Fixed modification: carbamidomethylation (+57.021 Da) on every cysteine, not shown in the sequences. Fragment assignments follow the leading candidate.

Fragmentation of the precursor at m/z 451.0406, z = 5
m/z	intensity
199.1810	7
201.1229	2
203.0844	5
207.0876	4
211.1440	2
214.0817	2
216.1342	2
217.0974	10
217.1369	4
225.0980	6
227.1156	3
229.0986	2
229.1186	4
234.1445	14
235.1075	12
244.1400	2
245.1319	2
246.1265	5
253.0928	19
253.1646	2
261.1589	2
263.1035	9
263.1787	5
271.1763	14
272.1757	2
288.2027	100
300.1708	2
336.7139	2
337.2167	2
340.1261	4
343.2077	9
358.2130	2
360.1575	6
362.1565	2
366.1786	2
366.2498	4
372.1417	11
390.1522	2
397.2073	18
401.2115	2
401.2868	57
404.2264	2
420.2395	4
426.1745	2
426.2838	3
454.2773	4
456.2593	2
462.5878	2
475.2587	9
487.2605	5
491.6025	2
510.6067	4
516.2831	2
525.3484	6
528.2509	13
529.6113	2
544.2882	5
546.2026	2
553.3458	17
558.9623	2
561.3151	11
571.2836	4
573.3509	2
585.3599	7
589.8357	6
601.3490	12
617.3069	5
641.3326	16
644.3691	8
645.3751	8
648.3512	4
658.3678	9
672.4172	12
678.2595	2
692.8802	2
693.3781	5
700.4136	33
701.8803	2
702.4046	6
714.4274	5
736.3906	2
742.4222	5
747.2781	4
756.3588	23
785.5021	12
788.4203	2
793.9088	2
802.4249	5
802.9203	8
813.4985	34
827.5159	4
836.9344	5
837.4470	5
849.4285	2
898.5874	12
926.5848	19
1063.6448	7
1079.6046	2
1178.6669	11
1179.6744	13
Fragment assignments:
  207.0876 internal-HS-H2O
  211.1440 internal-PL
  225.0980 internal-HS
  244.1400 internal-SR
  253.0928 internal-HD
  261.1589 internal-LF
  271.1763 y2-NH3
  288.2027 y2
  340.1261 internal-DHS
  343.2077 b3
  358.2130 internal-PLF
  366.1786 internal-IHD
  390.1522 internal-HDH
  401.2868 y3
  454.2773 internal-SRPL
  516.2831 b14^3+
  525.3484 a5
  528.2509 y10-H2O^2+
  544.2882 y4-NH3
  553.3458 b5
  561.3151 y4
  589.8357 b10^2+
  648.3512 y5
  658.3678 b11^2+
  672.4172 a6
  692.8802 b12-H2O^2+
  693.3781 b12-NH3^2+
  700.4136 b6
  701.8803 b12^2+
  736.3906 b13-H2O^2+
  785.5021 a7
  793.9088 b15-NH3^2+
  802.4249 b15^2+
  802.9203 b15^2+ isotope
  813.4985 b7
  836.9344 b16-H2O^2+
  849.4285 y8
  898.5874 a8
  926.5848 b8
  1063.6448 b9
  1178.6669 b10
  1179.6744 b10 isotope
Top hit: VSRPLFLIHDHSSGGSCLLR [99%]
PTMs: only the fixed ones
Matched intensity: 62%
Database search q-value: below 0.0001
Protein match: Cilia- and flagella-associated protein 43 (LMXM_30_3150, E9B2B6)
Protein positions: 536-555
Precursor neutral mass: 2250.167 Da
Order taken from the database: V1-R3, P4-L5, S13-G14, L19-R20

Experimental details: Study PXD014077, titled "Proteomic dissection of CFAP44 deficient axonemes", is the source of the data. Sample: Leishmania mexicana MHOM/GT/2001/U1103. The sample: strain: MHOM/GT/2001/U1103 Cas9 T7; material: flagellar skeletons (axonemes) of promastigotes; genotype: parental (Cas9 T7); extract: detergent- and salt-insoluble flagellar skeleton fraction. Proteolytic enzyme: trypsin. The fragmentation method was HCD, and the measurements were made on Q Exactive.